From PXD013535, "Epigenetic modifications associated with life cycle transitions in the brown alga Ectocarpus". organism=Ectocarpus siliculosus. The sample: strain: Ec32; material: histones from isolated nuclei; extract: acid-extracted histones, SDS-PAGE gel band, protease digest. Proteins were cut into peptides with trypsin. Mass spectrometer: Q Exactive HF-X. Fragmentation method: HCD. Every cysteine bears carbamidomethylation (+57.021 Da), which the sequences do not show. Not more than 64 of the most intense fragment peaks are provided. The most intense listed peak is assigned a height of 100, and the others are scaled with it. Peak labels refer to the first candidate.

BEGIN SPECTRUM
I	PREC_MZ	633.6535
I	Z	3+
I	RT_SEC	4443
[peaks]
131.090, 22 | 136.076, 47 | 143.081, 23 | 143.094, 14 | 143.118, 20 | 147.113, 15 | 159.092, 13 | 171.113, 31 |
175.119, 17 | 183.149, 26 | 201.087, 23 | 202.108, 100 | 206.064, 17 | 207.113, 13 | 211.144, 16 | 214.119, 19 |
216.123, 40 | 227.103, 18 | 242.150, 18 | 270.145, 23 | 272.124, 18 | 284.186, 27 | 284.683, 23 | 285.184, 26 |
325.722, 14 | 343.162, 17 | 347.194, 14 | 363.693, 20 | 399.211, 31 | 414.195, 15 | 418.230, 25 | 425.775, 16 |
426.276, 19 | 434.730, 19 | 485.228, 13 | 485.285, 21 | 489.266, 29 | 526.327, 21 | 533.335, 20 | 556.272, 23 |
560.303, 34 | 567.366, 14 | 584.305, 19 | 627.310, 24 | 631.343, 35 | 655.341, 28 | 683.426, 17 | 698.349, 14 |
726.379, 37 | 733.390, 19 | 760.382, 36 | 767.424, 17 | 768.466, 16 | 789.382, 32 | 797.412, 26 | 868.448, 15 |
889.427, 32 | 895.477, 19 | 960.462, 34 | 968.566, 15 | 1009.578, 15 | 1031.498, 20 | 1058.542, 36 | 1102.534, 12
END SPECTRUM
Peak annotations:
* 143.118 = a2
* 147.113 = y1
* 171.113 = b2
* 214.119 = internal-AAA
* 242.150 = b3
* 272.124 = internal-AAE
* 343.162 = internal-AAAE
* 347.194 = y3
* 418.230 = y4
* 489.266 = y5
* 560.303 = y6
* 584.305 = b7
* 631.343 = y7
* 655.341 = b8
* 726.379 = b9
* 760.382 = y8
* 797.412 = b10
* 868.448 = b11
* 889.427 = y9
* 960.462 = y10
* 1031.498 = y11
* 1102.534 = y12
Candidates:
1. VAAAEAAAAAAAAEEAAAAAEK: firm
PTMs: none; Chemical formula: C79H131N23O31; Calculated monoisotopic mass: 1897.9381 Da; Explained intensity: 36%; Bonds covered: 16 of 21; Protein match: Uncharacterized protein (Esi_0013_0076, D8LE85); Protein positions: 255-276; Organism: Ectocarpus siliculosus; Neutral mass: 1897.939 Da